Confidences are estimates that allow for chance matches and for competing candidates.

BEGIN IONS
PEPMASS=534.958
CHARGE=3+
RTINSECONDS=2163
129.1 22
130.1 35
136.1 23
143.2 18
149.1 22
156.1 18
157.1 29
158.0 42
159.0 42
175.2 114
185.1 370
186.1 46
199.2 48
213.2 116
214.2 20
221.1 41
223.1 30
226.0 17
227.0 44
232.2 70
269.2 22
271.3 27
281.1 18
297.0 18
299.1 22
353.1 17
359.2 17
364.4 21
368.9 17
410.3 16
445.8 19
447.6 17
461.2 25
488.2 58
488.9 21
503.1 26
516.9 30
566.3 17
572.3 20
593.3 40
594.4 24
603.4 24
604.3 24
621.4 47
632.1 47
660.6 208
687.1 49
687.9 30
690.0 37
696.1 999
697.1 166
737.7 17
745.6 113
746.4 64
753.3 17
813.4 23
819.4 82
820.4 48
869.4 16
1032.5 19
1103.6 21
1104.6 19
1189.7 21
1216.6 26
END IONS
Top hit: LVAGGTERPEAYALR
ID confidence: 0.99
Modifications: none | Calculated monoisotopic mass: 1601.8526 Da | Bond coverage: 9 of 14 | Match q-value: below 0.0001 | From protein: Exodeoxyribonuclease III Xth (MSMEI_1617, I7G647) | Protein positions: 246-260 | Species: Mycolicibacterium smegmatis | Precursor neutral mass: 1601.852 Da | Stretches of unproven order: T6-E7, P9-E10, A11-L14
Annotation: imm Y (136.1); y1-18 (157.1); y1-17 (158.0); y1 (175.2); a2 (185.1); b2 (213.2); y2-17 (271.3); y8^2 (488.2); y5 (593.3); y10^2 (603.4); y11^2 (632.1); y12^2 (660.6); y13^2 (696.1); y14^2 (745.6); y7 (819.4); y7 iso1 (820.4)

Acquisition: The sample is from Mycolicibacterium smegmatis. Experimental condition: material: whole cells; medium: Middlebrook 7H9; time: mid-exponential phase (OD600 0.8); genotype: nagA deletion mutant. Digestion enzyme: trypsin. The data come from Orbitrap Fusion. Fragment masses are of low resolution, good to about 0.5 m/z.